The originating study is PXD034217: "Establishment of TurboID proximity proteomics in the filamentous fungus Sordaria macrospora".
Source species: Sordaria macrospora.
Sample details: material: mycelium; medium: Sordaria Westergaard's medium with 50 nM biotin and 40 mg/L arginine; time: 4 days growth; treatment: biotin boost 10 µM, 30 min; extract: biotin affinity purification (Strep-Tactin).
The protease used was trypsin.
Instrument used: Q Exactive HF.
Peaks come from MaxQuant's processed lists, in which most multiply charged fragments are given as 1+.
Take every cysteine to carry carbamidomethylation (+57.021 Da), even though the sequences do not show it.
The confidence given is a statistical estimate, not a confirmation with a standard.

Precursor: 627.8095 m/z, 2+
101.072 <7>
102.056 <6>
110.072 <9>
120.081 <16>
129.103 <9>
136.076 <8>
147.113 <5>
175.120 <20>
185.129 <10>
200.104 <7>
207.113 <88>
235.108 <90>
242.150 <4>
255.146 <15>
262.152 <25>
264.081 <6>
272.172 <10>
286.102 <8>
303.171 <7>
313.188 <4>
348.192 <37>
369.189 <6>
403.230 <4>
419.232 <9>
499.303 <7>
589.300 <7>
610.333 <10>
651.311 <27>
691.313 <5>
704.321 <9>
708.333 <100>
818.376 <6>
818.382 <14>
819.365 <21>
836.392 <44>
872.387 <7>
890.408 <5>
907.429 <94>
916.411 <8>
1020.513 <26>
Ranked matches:
1. SFIAQGPYESR (prob. 0.99)
Calculated monoisotopic mass: 1253.6041 Da
Mass error: +0.3 ppm
Backbone bonds with an ion: 7 of 10
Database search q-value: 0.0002
Interpreted peaks:
immonium Q 101.072
immonium E 102.056
immonium F 120.081
immonium Y 136.076
y1 175.120
IA internal 185.129
AQ internal 200.104
a2 207.113
b2 235.108
y2 262.152
IAQ internal 313.188
b3 348.192
b4 419.232
y5 651.311
y6-NH3 691.313
y6 708.333
y7-H2O 818.382
y7-NH3 819.365
y7 836.392
y8-NH3 890.408
y8 907.429
y9 1020.513